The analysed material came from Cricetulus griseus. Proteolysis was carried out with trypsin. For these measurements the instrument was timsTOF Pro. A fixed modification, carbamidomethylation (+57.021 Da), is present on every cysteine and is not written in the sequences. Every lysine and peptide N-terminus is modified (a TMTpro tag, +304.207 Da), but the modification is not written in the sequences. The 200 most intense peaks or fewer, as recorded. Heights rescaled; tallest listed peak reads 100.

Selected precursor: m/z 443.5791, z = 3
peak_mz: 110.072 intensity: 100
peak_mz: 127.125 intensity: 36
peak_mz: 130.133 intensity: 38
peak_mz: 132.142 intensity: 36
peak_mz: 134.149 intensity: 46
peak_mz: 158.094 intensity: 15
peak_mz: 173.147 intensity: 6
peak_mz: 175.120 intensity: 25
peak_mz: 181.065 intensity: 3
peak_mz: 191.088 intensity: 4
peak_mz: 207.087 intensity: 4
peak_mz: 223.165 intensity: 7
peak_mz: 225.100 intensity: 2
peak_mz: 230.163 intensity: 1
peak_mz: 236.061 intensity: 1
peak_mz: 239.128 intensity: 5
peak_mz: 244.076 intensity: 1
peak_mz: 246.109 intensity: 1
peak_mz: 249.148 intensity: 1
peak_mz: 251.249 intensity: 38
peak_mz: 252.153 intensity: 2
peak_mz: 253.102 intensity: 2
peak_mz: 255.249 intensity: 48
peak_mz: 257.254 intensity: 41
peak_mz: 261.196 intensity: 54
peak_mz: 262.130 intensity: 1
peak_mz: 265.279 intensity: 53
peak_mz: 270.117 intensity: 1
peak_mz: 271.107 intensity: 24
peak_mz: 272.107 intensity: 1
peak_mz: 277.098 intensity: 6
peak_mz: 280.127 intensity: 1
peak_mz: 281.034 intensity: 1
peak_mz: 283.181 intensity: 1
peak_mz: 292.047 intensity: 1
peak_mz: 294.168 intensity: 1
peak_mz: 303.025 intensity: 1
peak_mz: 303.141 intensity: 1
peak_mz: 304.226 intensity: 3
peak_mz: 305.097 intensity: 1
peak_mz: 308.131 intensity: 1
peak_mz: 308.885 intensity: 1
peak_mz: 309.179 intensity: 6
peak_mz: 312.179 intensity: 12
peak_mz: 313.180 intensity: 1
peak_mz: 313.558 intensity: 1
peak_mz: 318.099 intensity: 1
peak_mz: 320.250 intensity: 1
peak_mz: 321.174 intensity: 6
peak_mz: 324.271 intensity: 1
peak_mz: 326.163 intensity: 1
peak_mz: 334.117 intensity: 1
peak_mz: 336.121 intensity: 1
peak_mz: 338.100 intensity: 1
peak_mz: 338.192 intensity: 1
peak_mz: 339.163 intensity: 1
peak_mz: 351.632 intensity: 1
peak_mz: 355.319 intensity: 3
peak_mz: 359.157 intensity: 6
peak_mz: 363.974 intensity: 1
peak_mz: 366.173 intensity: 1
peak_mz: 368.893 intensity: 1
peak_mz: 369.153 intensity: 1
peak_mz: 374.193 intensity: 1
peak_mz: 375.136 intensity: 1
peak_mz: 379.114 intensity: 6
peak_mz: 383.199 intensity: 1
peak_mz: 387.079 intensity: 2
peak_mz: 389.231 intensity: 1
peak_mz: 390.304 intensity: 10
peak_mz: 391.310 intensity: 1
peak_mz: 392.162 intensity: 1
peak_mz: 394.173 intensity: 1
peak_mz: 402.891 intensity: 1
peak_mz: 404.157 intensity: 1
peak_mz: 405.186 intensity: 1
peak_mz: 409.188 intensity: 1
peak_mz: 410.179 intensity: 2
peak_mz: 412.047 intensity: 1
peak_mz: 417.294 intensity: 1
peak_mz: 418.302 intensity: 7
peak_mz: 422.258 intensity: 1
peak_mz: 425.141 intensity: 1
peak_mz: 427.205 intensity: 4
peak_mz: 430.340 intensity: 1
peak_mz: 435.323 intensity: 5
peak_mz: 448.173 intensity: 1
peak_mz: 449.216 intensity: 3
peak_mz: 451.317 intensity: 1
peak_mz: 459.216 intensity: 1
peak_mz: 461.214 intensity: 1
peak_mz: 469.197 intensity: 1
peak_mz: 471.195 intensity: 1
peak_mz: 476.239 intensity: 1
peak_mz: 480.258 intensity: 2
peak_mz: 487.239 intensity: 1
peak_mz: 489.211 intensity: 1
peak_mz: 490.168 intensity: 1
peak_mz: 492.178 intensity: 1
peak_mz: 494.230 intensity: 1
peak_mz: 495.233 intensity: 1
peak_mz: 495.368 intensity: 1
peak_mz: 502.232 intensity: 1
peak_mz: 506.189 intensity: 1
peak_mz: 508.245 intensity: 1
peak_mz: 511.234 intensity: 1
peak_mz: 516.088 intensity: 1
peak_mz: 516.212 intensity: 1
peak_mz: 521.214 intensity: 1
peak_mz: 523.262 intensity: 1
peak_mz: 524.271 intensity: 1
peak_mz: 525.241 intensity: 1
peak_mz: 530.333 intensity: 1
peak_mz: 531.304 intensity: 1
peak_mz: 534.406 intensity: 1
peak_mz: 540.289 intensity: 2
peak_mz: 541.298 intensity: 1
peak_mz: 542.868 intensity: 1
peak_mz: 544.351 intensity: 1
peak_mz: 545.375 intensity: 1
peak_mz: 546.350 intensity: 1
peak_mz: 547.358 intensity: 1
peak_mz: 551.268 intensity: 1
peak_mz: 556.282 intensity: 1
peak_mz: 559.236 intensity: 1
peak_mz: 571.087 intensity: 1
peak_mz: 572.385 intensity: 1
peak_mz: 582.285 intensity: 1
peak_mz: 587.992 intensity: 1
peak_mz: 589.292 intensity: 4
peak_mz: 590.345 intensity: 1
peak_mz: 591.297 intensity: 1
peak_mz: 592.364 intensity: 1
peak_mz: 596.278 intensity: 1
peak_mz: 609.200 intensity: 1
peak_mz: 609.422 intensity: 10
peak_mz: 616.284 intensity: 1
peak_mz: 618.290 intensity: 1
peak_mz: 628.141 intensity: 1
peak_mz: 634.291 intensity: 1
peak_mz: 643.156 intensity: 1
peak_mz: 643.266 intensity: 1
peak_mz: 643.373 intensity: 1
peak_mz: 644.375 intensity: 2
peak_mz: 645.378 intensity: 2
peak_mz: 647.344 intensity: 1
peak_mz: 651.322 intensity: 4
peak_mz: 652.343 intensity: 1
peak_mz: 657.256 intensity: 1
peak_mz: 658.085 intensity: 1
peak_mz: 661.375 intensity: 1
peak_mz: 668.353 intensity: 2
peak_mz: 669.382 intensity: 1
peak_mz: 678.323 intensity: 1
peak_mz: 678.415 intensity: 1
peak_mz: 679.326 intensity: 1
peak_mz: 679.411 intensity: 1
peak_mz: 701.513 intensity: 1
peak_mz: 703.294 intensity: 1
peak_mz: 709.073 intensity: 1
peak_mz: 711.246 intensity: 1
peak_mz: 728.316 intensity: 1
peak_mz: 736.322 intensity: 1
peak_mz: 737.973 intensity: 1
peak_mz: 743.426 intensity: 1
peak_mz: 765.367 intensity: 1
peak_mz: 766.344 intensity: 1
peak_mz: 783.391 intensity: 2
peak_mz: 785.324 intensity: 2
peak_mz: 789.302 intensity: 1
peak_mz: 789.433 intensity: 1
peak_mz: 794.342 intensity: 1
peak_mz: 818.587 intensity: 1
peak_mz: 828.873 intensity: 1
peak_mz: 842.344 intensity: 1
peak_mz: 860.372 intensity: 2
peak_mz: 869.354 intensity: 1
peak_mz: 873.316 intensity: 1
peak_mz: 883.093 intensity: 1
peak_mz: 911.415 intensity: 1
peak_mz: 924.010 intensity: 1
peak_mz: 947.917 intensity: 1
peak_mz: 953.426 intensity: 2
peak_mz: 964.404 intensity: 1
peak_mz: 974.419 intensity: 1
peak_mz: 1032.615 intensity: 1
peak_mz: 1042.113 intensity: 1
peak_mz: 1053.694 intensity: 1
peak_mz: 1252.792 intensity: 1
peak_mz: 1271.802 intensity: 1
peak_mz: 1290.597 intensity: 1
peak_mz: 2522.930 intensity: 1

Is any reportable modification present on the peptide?
No, none to report.

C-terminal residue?
Arginine, symbol R.

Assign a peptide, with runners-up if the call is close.
LQDQLDHR (99%)

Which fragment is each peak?
110.072 = Imm-H, 127.125 = reporter ion, 130.133 = reporter ion, 132.142 = reporter ion, 134.149 = reporter ion, 158.094 = y1-NH3, 175.120 = y1, 294.168 = y2-H2O, 312.179 = y2, 313.180 = y2 13C, 326.163 = y5-NH3^2+, 390.304 = a1, 391.310 = a1 13C, 409.188 = y3-H2O, 410.179 = y3-NH3, 418.302 = b1, 427.205 = y3, 523.262 = y4-NH3, 540.289 = y4, 546.350 = b2, 547.358 = b2 13C, 643.373 = b3-H2O, 651.322 = y5-NH3, 661.375 = b3, 668.353 = y5, 765.367 = y6-H2O, 766.344 = y6-NH3, 783.391 = y6, 789.433 = b4

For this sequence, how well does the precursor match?
Compared with the calculated m/z (443.5796), the error amounts to -1.1 ppm.

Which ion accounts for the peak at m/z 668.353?
The peak at m/z 668.353 is assigned to y5, which represents the last 5 residues (QLDHR), charge 1+.